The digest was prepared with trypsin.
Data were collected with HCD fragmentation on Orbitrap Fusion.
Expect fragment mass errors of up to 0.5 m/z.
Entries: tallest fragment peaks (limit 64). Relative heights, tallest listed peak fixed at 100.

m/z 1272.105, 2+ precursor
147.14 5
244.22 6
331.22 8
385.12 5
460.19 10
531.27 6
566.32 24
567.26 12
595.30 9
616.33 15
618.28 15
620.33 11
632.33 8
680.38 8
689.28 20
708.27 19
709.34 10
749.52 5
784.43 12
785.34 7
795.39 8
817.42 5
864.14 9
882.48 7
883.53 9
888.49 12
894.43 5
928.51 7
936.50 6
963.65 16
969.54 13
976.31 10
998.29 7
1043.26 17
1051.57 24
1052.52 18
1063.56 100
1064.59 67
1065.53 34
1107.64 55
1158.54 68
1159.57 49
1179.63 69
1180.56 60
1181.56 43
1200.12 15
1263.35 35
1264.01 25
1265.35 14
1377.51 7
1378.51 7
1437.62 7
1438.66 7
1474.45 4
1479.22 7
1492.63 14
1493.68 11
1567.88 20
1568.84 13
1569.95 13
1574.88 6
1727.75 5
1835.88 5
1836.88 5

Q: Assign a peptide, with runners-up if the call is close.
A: KAEEHISSSHGDVDYAQASAELAK - 99%

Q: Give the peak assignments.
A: 147.14 y1 | 331.22 y3 | 460.19 y4 | 531.27 y5 | 595.30 b5 | 618.28 y6 | 680.38 a6 or b13-H2O(2+) | 689.28 y7 | 708.27 b6 | 709.34 b6 13C | 795.39 b7 | 817.42 y8 | 882.48 b8 | 888.49 y9 | 963.65 b18(2+) | 969.54 b9 | 1051.57 y10 | 1052.52 y10 13C | 1263.35 p-H2O(2+) | 1264.01 p-NH3(2+) | 1377.51 b13 | 1378.51 b13 13C | 1437.62 y14 | 1438.66 y14 13C | 1474.45 b14-H2O | 1492.63 b14 | 1493.68 b14 13C | 1835.88 y18

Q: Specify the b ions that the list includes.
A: b5, b6, b7, b8, b9, b13, b14 and b18.

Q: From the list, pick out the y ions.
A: y1, y3, y4, y5, y6, y7, y8, y9, y10, y14 and y18.

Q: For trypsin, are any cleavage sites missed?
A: Uncut after K1; total 1.